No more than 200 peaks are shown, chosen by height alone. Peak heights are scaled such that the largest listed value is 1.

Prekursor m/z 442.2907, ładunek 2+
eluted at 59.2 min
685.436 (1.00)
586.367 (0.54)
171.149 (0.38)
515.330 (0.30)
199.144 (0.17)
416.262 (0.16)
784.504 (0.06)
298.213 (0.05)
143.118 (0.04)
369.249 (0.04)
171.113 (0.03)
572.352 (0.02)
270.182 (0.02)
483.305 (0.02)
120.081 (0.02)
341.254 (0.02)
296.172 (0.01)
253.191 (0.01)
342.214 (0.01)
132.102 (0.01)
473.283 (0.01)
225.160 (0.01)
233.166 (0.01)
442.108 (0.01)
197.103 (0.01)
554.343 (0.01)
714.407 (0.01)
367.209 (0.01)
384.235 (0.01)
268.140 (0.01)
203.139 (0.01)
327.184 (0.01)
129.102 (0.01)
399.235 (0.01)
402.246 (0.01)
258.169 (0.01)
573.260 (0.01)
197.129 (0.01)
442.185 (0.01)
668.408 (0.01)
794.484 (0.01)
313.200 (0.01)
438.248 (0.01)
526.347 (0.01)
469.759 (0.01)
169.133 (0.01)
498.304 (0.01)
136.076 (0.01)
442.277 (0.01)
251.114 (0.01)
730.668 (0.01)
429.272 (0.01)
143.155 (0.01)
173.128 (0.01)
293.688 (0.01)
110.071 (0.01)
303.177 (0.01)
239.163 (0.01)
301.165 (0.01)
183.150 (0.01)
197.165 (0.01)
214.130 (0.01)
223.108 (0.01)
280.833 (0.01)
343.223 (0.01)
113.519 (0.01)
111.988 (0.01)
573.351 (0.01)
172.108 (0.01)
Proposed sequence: VVVAVGRAL
Probability correct: 0.99
Other candidates: -
Mods: none
Elemental formula: C40H74N12O10
Monoisotopic mass: 882.5651 Da
Precursor mass error: +2.0 ppm
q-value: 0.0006
Protein's organism: Homo sapiens
Measured neutral mass: 882.567 Da
Peak assignments:
mz,ion
132.102,y1
203.139,y2
416.262,y4
515.330,y5
258.169,y5(2+)
586.367,y6
293.688,y6(2+)
685.436,y7
343.223,y7(2+)
784.504,y8
199.144,b2
298.213,b3
369.249,b4
342.214,y3-17
399.235,y4-17
498.304,y5-17
668.408,y7-17
171.149,a2
341.254,a4
143.118,int VA-28
171.113,int VA
214.130,int GR
270.182,int VVA
313.200,int VGR
384.235,int AVGR

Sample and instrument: Origin (species): Homo sapiens. Experimental condition: material: primary tumor tissue (large intestine); clinical group: colorectal adenocarcinoma; extract: HLA class I peptides (W6/32 immunoprecipitation). Digestion protocol: none (no protease). MS instrument: Orbitrap Ascend.